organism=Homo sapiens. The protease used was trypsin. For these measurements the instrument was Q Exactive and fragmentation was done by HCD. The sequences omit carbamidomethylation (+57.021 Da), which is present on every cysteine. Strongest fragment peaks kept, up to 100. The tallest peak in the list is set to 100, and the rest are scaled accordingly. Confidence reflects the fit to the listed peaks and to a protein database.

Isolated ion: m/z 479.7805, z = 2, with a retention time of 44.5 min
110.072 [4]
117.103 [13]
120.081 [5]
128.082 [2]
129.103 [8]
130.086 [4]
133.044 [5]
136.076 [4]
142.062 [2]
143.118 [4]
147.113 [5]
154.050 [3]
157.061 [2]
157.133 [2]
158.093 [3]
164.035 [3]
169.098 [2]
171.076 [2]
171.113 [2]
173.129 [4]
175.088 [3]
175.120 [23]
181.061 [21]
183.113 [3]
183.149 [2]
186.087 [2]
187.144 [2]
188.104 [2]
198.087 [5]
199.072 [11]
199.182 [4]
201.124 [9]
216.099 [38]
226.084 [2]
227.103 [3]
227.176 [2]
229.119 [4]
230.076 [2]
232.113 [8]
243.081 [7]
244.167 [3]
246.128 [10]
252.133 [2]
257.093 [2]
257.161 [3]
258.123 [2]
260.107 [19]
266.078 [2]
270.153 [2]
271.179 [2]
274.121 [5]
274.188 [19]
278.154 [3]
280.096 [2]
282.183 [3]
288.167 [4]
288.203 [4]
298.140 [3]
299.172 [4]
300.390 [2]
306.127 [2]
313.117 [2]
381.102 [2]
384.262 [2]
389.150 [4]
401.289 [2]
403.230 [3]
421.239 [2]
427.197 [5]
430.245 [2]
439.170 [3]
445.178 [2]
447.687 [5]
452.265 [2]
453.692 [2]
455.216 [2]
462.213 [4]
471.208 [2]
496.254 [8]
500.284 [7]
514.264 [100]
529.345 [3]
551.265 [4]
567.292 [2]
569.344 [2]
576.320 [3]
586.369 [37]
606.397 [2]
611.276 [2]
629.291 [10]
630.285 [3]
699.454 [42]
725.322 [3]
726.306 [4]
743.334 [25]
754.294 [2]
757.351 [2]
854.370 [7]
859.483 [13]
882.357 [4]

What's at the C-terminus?
The residue is arginine (R).

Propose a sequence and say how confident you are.
VCIGQILR 99%

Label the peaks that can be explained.
m/z 175.120: y1
m/z 288.203: y2
m/z 401.289: y3
m/z 529.345: y4
m/z 586.369: y5
m/z 699.454: y6
m/z 859.483: y7
m/z 430.245: y7++
m/z 260.107: b2
m/z 158.093: y1-NH3
m/z 271.179: y2-NH3
m/z 384.262: y3-NH3
m/z 569.344: y5-NH3
m/z 232.113: a2
m/z 299.172: int. IGQ
m/z 133.044: imm C(cam)

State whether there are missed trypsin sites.
Zero.